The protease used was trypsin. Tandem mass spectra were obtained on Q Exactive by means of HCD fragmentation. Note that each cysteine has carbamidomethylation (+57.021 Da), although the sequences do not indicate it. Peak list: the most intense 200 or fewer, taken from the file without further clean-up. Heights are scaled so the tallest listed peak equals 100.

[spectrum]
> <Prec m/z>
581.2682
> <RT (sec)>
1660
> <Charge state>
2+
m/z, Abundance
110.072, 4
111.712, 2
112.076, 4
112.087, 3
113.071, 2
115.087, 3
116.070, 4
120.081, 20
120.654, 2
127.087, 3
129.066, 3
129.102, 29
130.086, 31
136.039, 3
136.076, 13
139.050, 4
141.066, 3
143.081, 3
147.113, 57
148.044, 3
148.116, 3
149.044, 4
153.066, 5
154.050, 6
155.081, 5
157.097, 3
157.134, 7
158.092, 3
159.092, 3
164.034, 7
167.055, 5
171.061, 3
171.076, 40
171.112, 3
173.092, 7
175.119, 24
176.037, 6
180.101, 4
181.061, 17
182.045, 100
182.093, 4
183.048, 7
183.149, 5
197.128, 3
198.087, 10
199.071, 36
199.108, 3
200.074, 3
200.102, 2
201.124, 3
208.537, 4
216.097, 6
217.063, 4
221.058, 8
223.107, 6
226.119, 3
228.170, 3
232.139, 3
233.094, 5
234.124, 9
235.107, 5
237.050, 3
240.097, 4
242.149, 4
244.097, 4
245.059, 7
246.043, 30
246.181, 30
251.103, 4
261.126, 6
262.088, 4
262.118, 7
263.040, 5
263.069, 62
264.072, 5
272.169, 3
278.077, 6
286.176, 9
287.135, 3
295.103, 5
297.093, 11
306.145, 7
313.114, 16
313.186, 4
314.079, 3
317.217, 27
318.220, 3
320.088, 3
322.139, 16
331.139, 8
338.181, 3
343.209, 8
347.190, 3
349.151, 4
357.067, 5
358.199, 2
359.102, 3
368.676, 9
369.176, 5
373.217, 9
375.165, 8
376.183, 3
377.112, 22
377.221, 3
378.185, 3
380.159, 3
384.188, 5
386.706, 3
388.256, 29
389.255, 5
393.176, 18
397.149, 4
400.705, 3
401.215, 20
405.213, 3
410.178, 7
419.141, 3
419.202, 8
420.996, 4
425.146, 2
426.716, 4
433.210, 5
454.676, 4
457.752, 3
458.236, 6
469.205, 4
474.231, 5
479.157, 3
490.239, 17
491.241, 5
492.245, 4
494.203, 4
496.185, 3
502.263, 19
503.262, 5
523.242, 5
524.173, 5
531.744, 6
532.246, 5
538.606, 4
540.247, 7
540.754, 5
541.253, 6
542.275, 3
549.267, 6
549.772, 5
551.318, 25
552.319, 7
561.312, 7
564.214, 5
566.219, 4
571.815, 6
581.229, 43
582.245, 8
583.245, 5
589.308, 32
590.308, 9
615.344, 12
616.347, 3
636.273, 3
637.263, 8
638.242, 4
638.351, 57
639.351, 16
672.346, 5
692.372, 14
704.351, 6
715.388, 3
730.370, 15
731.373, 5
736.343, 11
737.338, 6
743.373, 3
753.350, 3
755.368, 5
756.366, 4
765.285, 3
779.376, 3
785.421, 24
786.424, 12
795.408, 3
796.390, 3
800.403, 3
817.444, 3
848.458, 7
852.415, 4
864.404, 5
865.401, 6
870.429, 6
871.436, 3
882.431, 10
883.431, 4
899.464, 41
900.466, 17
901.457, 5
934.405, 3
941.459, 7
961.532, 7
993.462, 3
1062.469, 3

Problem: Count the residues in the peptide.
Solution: Length: 10 residues.

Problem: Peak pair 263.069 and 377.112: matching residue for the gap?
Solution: The match is asparagine (N): gap 114.043, residue mass 114.043.

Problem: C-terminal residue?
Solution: Lysine [K].

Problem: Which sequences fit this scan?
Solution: DM[Oxidation]NFSYAAVK (prob. 0.99)

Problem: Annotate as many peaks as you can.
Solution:
147.113	y1
246.181	y2
317.217	y3
388.256	y4
551.318	y5
638.351	y6
785.421	y7
899.464	y8
263.069	b2
377.112	b3
129.102	y1-H2O
130.086	y1-NH3
228.170	y2-H2O
882.431	y8-NH3
199.071	b2-CH4SO
245.059	b2-H2O
313.114	b3-CH4SO
359.102	b3-H2O
549.267	precursor-CH4SO++
242.149	int(AAV)
306.145	int(YAA)
322.139	int(SYA)
331.139	int(NFS-H2O)
349.151	int(NFS)
393.176	int(SYAA)
405.213	int(YAAV)
469.205	int(FSYA)
496.185	int(M[Oxidation]NFS)
120.081	imm(F)
136.076	imm(Y)
148.116	y1 M+1
200.074	b2-CH4SO M+1
264.072	b2 M+1
318.220	y3 M+1
549.772	precursor-CH4SO++ M+1
552.319	y5 M+1
639.351	y6 M+1
786.424	y7 M+1
883.431	y8-NH3 M+1
900.466	y8 M+1

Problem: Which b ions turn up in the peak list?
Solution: b2 and b3.

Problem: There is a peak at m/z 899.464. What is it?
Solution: m/z 899.464, ion y8, the last 8 residues (NFSYAAVK), charge 1+.